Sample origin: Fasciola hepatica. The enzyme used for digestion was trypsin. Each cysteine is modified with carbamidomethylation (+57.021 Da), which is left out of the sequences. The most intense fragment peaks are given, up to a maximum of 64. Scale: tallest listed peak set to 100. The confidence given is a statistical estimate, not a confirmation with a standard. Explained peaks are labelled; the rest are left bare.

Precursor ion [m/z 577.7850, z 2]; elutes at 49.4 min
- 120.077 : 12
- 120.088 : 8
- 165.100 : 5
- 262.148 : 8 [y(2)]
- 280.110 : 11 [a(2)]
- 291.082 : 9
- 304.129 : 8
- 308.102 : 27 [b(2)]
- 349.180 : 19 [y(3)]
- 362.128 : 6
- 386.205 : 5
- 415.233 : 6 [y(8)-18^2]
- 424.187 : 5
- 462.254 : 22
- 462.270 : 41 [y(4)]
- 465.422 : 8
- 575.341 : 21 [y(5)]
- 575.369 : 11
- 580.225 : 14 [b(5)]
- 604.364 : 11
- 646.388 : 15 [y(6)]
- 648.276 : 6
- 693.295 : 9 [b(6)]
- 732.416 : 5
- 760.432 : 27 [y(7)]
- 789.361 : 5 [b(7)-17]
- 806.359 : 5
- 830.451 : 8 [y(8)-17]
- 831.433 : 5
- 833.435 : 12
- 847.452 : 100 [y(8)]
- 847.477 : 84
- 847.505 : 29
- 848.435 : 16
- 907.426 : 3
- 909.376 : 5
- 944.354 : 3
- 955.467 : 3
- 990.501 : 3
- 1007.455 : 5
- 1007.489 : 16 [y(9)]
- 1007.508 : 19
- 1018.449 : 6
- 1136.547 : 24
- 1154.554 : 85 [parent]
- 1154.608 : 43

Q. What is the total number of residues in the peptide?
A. The peptide is 10 residues long.

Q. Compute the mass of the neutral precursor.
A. First m/z − 1.00728, then × 2: 1153.555 Da.

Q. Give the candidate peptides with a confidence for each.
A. FCSNAIISSR
Certainty: confident, 99%

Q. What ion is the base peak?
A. m/z 847.452 is labelled y(8), which refers to the last 8 residues (SNAIISSR), charge 1+.

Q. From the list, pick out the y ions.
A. y2, y3, y4, y5, y6, y7, y8 and y9.

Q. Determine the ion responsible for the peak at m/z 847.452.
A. The ion y(8) accounts for m/z 847.452: the last 8 residues (SNAIISSR), charge 1+.

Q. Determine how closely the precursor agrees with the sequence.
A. The error is +0.4 ppm relative to the theoretical m/z of 577.7848.